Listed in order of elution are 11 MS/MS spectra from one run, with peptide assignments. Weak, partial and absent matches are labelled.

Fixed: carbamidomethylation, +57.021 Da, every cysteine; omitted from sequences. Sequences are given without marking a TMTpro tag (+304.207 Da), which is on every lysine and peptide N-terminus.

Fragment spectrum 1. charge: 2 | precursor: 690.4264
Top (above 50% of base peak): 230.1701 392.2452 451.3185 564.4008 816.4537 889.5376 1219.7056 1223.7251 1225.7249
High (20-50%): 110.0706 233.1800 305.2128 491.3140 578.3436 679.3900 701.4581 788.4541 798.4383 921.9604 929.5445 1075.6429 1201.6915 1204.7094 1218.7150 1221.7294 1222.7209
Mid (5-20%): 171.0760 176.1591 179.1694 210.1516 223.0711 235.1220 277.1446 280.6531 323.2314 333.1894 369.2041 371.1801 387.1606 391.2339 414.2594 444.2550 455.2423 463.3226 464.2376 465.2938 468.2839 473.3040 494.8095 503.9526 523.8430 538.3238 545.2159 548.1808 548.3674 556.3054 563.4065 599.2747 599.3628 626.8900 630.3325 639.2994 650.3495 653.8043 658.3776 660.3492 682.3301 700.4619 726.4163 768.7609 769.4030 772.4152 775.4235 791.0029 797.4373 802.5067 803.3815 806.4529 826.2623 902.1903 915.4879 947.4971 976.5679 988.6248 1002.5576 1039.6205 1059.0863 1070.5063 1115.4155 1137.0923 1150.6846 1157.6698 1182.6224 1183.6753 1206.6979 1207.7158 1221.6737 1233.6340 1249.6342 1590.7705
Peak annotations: -
Proposed sequence: none found

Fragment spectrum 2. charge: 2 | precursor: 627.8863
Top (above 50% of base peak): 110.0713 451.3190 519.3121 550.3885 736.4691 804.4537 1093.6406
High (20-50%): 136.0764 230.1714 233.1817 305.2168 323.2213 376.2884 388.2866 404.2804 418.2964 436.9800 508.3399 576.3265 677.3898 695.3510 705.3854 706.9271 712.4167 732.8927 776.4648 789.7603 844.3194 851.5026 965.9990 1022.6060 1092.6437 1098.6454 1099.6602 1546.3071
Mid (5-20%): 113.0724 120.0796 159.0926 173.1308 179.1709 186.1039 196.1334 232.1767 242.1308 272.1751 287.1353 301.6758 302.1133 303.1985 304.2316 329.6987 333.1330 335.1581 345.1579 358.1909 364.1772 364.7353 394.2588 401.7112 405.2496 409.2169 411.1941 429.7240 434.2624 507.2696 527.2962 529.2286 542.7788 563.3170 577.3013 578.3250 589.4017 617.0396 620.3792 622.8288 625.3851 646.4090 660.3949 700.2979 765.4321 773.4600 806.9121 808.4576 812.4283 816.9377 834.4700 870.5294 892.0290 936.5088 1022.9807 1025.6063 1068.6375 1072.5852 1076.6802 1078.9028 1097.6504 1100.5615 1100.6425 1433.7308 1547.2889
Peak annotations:
- y1, 451.3190
- y2, 508.3399
- y6, 851.5026
- b1, 404.2804
- b4, 660.3949
- b6, 804.4537
- y6-17, 834.4700
- a1, 376.2884
Proposed sequence: VQGASGK [35%]

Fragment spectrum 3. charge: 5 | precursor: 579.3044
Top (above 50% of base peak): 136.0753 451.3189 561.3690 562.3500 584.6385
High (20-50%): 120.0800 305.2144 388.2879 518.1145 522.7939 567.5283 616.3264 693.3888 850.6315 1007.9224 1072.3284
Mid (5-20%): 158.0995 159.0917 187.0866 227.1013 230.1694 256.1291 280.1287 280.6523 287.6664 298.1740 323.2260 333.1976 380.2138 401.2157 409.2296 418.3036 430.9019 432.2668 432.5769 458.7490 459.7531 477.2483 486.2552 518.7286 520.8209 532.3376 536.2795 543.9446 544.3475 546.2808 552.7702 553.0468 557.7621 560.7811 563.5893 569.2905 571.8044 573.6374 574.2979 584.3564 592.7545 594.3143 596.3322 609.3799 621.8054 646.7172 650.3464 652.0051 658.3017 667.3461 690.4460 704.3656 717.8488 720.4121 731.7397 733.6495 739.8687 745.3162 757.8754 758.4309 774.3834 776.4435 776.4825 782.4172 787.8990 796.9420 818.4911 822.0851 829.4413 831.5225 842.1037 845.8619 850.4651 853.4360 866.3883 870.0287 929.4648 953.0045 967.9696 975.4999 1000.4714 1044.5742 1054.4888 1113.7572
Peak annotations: -
Proposed sequence: not identified

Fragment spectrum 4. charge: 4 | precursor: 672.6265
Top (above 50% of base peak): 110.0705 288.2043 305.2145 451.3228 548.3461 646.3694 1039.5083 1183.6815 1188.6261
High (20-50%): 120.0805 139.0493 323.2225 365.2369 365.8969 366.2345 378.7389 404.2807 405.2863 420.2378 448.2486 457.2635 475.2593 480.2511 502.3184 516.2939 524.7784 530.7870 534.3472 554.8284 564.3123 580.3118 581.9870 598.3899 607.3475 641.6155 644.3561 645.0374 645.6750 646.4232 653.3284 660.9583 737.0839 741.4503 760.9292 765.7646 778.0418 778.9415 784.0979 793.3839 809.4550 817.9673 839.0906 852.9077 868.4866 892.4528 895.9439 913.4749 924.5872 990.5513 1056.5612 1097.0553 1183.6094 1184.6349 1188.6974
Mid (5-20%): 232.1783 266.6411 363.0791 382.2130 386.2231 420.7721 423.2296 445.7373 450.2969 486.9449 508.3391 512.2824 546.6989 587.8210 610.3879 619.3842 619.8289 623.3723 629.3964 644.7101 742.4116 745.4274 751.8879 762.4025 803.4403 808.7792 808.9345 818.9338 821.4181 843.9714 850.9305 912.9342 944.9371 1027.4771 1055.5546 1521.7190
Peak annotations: -
Proposed sequence: unidentified

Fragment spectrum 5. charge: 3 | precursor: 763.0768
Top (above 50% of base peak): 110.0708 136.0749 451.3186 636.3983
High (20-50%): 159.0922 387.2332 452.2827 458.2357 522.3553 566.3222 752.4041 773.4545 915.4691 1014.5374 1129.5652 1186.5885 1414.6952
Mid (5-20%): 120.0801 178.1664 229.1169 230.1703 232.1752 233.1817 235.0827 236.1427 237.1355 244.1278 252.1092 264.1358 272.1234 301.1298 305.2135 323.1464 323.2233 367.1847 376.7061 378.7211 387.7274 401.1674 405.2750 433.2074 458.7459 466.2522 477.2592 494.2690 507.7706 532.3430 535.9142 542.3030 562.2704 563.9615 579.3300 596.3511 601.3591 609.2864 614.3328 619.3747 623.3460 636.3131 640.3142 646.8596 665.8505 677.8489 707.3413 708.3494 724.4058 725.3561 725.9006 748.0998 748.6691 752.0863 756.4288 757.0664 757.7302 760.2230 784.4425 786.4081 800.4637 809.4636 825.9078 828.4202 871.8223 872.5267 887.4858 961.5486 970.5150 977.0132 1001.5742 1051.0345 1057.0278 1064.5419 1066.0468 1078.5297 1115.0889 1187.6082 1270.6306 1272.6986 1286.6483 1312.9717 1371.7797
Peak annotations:
- y1, 451.3186
- y2, 522.3553
- y3, 636.3983
- y4, 773.4545
- y4^2+, 387.2332
- y5, 872.5267
- y6, 1001.5742
- y8^2+, 579.3300
- y9, 1272.6986
- b1, 452.2827
- b2, 566.3222
- b3, 752.4041
- b4, 915.4691
- b5, 1014.5374
- b6, 1129.5652
- b7, 1186.5885
- b9, 1414.6952
- b11^2+, 825.9078
- y3-17, 619.3747
- y4-17, 756.4288
- y4-17^2+, 378.7211
- y7-17^2+, 542.3030
- a3, 724.4058
- parent-17^3+, 757.0664
- internal VE, 229.1169
- internal VH, 237.1355
- internal HN, 252.1092
- internal VDG, 272.1234
- internal NW, 301.1298
- internal HNA, 323.1464
- internal DGVE, 401.1674
- H immonium, 110.0708
- F immonium, 120.0801
- Y immonium, 136.0749
- W immonium, 159.0922
- intact tag, 305.2135
Proposed sequence: FNWYVDGVEVHNAK picked at isotope +1 [90%]
Residues the ladder does not order: none

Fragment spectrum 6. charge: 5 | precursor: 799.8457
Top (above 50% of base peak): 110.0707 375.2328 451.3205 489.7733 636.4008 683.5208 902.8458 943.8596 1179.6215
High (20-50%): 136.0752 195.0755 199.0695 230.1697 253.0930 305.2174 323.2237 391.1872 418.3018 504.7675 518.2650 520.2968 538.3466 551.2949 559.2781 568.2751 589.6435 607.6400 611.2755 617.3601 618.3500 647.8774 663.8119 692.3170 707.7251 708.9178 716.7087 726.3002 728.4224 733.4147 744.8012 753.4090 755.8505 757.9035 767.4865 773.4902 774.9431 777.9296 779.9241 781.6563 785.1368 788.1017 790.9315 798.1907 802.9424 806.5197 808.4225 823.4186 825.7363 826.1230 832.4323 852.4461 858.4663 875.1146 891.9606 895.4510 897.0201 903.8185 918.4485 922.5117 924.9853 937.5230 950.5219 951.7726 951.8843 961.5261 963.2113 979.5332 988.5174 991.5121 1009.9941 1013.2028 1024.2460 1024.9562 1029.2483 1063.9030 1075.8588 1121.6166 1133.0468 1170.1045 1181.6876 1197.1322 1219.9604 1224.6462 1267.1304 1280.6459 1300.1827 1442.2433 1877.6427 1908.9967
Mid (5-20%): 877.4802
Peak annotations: -
Proposed sequence: none found

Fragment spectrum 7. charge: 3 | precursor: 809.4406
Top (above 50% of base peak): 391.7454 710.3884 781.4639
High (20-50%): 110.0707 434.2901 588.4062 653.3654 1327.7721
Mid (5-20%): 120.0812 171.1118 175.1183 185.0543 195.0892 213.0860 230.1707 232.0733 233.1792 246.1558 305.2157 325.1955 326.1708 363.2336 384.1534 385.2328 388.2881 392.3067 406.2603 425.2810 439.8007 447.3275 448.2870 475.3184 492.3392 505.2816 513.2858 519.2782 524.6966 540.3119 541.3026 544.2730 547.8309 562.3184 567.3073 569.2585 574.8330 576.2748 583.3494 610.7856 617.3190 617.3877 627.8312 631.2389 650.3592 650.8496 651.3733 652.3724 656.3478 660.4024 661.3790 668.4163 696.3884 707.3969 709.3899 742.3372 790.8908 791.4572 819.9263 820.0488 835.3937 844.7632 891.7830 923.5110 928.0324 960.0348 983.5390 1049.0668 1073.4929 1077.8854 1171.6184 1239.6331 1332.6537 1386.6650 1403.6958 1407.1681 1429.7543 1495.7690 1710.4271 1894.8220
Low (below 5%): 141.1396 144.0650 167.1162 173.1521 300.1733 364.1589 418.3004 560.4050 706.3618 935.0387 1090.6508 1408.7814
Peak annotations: -
Proposed sequence: unknown

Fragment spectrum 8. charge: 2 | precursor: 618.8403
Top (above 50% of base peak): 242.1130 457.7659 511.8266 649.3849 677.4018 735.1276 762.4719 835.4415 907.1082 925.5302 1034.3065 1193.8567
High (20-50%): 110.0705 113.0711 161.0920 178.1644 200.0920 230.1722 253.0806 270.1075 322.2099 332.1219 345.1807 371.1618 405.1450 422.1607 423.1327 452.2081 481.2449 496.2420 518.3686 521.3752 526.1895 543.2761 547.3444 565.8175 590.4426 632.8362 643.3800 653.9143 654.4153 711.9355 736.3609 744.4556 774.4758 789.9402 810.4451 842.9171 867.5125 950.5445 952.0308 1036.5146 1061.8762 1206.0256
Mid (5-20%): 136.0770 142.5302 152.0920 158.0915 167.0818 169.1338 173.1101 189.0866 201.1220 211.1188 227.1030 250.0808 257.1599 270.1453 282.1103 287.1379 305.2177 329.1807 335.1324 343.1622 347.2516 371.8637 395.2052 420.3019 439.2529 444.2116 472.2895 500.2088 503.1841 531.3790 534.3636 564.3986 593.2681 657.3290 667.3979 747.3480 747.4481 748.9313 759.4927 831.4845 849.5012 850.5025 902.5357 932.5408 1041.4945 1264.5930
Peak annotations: -
Proposed sequence: none found

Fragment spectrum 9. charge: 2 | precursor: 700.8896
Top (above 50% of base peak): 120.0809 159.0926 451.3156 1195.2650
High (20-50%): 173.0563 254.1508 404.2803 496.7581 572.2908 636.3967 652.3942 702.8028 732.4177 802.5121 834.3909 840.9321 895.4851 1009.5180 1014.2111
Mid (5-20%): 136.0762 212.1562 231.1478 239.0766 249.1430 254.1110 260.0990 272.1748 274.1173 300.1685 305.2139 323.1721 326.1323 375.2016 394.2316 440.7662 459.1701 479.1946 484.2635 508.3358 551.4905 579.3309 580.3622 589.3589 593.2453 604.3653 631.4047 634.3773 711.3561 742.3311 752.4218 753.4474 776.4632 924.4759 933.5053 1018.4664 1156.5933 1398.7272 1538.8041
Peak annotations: -
Proposed sequence: unidentified

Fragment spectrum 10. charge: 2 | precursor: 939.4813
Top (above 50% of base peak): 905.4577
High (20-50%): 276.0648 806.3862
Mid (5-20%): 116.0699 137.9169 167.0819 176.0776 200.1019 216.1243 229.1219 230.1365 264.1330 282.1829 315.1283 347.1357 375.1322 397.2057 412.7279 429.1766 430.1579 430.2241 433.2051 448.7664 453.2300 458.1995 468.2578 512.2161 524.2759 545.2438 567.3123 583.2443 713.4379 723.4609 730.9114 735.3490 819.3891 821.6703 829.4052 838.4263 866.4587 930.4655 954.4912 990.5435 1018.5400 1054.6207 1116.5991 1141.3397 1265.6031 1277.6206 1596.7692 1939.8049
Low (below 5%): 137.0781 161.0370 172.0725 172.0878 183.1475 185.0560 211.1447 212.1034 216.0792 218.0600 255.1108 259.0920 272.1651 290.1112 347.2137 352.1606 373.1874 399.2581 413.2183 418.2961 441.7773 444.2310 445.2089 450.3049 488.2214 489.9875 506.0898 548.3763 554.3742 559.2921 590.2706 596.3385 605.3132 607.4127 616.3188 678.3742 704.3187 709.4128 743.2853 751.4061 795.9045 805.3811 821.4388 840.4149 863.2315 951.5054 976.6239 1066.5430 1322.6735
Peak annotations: -
Proposed sequence: not identified

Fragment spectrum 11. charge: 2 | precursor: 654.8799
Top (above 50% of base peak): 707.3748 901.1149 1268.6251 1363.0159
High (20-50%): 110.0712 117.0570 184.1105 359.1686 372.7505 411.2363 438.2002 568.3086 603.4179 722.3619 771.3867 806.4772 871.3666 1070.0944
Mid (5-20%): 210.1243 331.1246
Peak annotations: -
Proposed sequence: no confident match

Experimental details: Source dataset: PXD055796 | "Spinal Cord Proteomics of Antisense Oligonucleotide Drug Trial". Species of origin: Homo sapiens. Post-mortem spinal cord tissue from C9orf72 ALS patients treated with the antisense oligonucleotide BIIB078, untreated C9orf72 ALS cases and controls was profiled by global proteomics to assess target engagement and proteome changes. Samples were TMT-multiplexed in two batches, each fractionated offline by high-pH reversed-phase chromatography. The sample was digested using trypsin. Run on Orbitrap Astral, fragmented with HCD.